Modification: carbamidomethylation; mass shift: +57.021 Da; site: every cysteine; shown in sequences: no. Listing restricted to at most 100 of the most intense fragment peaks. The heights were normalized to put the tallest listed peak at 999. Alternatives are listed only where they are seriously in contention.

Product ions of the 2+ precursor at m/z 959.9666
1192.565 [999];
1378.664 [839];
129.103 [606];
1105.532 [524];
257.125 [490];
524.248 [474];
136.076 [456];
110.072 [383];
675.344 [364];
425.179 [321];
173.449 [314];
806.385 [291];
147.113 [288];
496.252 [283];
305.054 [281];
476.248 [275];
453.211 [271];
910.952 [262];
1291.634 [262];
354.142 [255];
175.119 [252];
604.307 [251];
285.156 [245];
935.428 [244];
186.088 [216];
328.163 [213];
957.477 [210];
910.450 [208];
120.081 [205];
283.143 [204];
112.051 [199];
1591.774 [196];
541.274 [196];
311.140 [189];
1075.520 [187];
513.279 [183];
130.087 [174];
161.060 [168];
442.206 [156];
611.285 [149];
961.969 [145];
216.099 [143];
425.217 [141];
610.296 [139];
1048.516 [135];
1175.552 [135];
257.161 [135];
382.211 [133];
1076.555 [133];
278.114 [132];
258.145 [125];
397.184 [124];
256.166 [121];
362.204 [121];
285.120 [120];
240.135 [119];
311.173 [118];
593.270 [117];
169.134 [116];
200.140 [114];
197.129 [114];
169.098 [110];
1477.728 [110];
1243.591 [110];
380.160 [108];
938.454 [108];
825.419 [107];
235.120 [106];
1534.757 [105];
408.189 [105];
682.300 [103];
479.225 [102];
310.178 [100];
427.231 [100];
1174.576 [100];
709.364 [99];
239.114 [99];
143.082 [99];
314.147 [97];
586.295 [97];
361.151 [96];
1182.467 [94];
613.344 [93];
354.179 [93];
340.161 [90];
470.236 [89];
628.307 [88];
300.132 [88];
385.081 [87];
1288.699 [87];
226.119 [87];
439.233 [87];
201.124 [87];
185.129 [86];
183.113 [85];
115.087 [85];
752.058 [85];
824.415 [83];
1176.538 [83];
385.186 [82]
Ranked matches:
  AANAGGVSVSGLEMAQNSQK (99%)
Mods: none | Theoretical neutral mass: 1917.9214 Da | Mass error: -1.5 ppm | Backbone bonds with an ion: 17 of 19 | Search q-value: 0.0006 | Order not shown by the fragments: S18-Q19
Labelled peaks: a2 = 115.087, y1-H2O = 129.103, y1-NH3 = 130.087, b2 = 143.082, y1 = 147.113, int. AN = 186.088, int. SQ = 216.099, b3-H2O = 239.114, b3 = 257.125, y2-H2O = 257.161, y2-NH3 = 258.145, int. AGGV = 285.156, int. NAGG = 300.132, int. AQN = 314.147, b4 = 328.163, y3 = 362.204, b5 = 385.186, b6-NH3 = 425.179, b6 = 442.206, y4 = 476.248, a7 = 513.279, b7-NH3 = 524.248, b7 = 541.274, y5-H2O = 586.295, y5 = 604.307, b8-H2O = 610.296, b8-NH3 = 611.285, b8 = 628.307, y6 = 675.344, b9-H2O = 709.364, y7 = 806.385, y8 = 935.428, y9 = 1048.516, y10 = 1105.532, y11 = 1192.565, y12 = 1291.634, y13 = 1378.664, y14 = 1477.728, y15 = 1534.757, y16 = 1591.774

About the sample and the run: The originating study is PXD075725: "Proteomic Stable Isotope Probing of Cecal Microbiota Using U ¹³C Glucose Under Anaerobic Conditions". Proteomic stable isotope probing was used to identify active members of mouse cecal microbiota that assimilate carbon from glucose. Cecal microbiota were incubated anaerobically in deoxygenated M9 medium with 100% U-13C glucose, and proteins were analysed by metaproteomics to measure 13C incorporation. Sample conditions: organism: mouse cecal microbiota; treatment: 100% U-13C glucose labelling; medium: deoxygenated M9 medium with 0.3 g/L sodium thioglycolate; setting: anaerobic incubation. Proteolysis was carried out with trypsin. Instrument used: Orbitrap Fusion Lumos. Fragmentation used: HCD.